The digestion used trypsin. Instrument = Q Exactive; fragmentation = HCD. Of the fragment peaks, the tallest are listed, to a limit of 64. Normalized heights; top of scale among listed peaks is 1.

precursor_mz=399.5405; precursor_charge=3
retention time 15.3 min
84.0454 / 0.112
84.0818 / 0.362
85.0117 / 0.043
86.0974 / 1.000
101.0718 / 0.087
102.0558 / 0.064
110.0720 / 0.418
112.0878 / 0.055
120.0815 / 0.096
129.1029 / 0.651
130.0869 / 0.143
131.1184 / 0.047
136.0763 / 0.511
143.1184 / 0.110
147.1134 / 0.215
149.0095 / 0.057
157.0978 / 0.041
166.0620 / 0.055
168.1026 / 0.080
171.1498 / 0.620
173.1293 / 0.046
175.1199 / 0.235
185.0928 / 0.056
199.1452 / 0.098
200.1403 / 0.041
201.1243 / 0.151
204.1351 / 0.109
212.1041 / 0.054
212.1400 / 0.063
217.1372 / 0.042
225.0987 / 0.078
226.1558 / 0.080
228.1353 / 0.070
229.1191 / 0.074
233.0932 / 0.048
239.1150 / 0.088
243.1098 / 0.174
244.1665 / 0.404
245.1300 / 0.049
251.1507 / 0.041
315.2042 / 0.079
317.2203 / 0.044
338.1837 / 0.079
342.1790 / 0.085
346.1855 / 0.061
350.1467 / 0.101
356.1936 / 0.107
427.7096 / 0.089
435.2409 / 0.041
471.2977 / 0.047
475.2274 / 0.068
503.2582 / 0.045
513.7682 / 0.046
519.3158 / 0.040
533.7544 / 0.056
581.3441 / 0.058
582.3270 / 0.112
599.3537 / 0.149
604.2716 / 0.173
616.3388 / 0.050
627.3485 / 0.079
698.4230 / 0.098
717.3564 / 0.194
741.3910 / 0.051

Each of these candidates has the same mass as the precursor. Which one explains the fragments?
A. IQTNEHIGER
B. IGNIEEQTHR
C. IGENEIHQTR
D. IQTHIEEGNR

(D)
Count of matched b and y ions: 2 for A, 1 for B, 1 for C and 6 for D.

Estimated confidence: 99%
Assigned peaks:
175.1199: y1
346.1855: y3
475.2274: y4
604.2716: y5
717.3564: y6
427.7096: y7^2+
533.7544: y9-NH3^2+
315.2042: a3
84.0454: imm. E-H2O
86.0974: imm. L/I
101.0718: imm. Q
102.0558: imm. E
110.0720: imm. H
112.0878: imm. R-NH3